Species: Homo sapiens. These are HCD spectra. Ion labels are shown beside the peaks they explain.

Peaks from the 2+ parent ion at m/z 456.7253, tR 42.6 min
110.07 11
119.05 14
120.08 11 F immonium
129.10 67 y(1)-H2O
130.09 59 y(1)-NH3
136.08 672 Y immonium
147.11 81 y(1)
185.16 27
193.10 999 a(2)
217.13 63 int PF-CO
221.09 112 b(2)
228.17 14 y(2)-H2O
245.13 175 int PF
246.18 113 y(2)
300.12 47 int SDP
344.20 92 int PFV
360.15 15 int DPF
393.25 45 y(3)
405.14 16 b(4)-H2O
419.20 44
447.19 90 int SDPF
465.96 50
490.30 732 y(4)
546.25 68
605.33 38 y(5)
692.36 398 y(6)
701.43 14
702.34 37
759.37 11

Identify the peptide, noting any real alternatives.
GYSDPFVK - 99%

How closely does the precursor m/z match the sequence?
Theoretical m/z 456.7267; mass error -3.1 ppm.

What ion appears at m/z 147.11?
m/z 147.11 is identified as y(1), representing the last residue (K), charge 1+.